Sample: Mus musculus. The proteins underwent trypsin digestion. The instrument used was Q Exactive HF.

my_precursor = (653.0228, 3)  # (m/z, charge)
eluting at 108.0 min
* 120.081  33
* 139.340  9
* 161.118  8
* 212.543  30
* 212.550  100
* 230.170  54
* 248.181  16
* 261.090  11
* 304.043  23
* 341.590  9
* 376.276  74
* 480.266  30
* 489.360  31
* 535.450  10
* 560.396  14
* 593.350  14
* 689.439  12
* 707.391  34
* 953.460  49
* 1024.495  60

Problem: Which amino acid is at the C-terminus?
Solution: K (lysine).

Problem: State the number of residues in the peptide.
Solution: Residues: 13.

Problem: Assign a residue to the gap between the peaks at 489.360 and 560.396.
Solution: Spacing 71.036 -> alanine (A), residue mass 71.037.

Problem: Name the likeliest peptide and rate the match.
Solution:
1) [+229.1629]-SYLNMDAIMEAIK[+229.1629] - very strong, 99%

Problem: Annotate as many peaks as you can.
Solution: y1 376.276; y2 489.360; y3 560.396; y4 689.439; b2 480.266; b3 593.350; b4 707.391; b6 953.460; b7 1024.495; ME internal 261.090; cleaved tag 230.170

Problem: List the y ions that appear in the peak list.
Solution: y1, y2, y3 and y4.

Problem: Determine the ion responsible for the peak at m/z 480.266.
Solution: The ion at m/z 480.266 is b2, corresponding to the first 2 residues (SY), charge 1+.